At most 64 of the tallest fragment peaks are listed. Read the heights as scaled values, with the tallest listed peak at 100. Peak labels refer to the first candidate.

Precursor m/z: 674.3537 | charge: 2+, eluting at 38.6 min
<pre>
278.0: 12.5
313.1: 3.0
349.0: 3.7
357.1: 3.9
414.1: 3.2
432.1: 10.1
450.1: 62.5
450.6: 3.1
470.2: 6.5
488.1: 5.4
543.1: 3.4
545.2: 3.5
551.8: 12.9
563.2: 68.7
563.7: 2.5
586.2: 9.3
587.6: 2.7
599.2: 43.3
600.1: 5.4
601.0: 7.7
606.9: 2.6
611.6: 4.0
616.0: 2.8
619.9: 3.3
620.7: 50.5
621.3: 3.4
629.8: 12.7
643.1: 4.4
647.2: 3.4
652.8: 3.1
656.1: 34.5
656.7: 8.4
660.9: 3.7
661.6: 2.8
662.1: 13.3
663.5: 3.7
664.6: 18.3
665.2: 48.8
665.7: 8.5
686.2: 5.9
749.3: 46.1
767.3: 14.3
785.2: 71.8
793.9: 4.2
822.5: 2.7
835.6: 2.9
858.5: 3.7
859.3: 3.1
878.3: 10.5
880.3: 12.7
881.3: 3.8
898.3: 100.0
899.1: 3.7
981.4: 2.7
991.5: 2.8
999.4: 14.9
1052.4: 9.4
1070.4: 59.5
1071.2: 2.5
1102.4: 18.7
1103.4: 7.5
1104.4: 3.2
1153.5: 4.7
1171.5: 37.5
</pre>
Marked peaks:
- 278.0: y_3 +TSA
- 349.0: y_4 +A
- 450.1: y_5 +T
- 563.2: y_6 +I
- 662.1: y_7 +V
- 749.3: y_8 +S
- 878.3: y_9 +E
- 991.5: y_10 +I
- 357.1: b_3 +LDQ
- 470.2: b_4 +I
- 599.2: b_5 +E
- 686.2: b_6 +S
- 785.2: b_7 +V
- 898.3: b_8 +I
- 999.4: b_9 +T
- 1070.4: b_10 +A
- 1171.5: b_11 +T
- 432.1: y_5-H2O
- 545.2: y_6-H2O
- 1102.4: y_11-NH3
- 767.3: b_7-H2O
- 880.3: b_8-H2O
- 981.4: b_9-H2O
- 1052.4: b_10-H2O
- 1153.5: b_11-H2O
- 665.2: parent-H2O^2
- 600.1: b_5 13C
- 1071.2: b_10 13C
- 1103.4: y_11-NH3 13C
Candidates, best first:
  LDQIESVITATSA [very high]
Mods: none
Molecular formula: C57H98N14O23
Precursor mass error: -0.1 ppm
Matched intensity: 74%
Bond coverage: 9 of 12
Source protein: Inter-alpha-trypsin inhibitor heavy chain H2 (ITIH2, P19823)
Observed mass: 1346.693 Da
Order taken from the database: L1-Q3, S12-A13

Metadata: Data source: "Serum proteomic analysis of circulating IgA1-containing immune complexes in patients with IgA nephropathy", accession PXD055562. The material is from Homo sapiens. The sample: material: blood serum; extract: monomeric IgA1 fraction. Cleavage enzyme: trypsin. The experiment used LTQ Orbitrap Velos as its mass spectrometer. Low-resolution MS/MS; allow 0.5 m/z on fragment masses.